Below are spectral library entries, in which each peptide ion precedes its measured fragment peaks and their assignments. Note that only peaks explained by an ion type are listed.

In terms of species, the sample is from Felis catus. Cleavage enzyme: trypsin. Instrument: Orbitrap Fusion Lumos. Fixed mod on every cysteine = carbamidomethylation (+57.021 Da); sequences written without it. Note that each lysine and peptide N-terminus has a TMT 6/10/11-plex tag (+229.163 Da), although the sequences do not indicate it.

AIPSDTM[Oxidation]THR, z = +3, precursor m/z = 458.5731
110.07 5 imm. H
156.59 2 y2++
157.10 2 internal PS-CO
167.08 3 internal PS-H2O
175.12 18 y1
185.09 3 internal PS
198.11 3 y3-H2O++
230.17 10 intact tag
239.11 2 internal TH
273.21 6 a1
282.11 4 internal PSD-H2O
295.15 2 y2-NH3
299.16 3 y5-CH4SO++
300.12 4 internal PSD
301.21 37 b1
312.18 9 y2
322.15 2 y5-H2O++
331.16 3 y5++
386.30 15 a2
395.21 2 y3-H2O
396.20 2 y3-NH3
413.22 24 y3
414.29 100 b2
496.26 17 y4-CH4SO
560.26 7 y4
570.38 4 a4
580.36 9 b4-H2O
597.31 15 y5-CH4SO
598.37 10 b4
661.31 5 y5
712.34 11 y6-CH4SO
713.40 28 b5
776.33 4 y6
796.44 4 b6-H2O
799.37 10 y7-CH4SO
814.45 3 b6
863.37 4 y7
896.42 2 y8-CH4SO
Estimated probability: 0.99

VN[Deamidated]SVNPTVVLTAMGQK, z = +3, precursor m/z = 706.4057
104.05 18 imm. M
230.17 79 intact tag
329.24 15 b1
376.28 91 y1
444.26 32 b2
504.33 15 y2
531.30 13 b3
561.35 77 y3
630.37 24 b4
678.40 11 y11-H2O++
692.39 54 y4
727.38 10 b5-NH3
744.41 100 b5
763.43 34 y5
864.48 34 y6
924.50 51 b7-H2O
942.51 34 b7
977.56 26 y7
1041.58 54 b8
1076.63 10 y8
1140.65 13 b9
1253.74 17 b10
Estimated probability: 0.99

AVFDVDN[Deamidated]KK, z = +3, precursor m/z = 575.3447
120.08 36 imm. F
230.17 92 intact tag
301.21 25 b1
367.27 52 y2++
376.28 100 y1
400.28 17 b2
424.78 28 y3++
531.83 39 y5++
547.34 14 b3
662.37 40 b4
703.90 34 y8-NH3++
712.42 12 y8++
876.47 23 b6
991.50 19 b7
Estimated probability: 0.99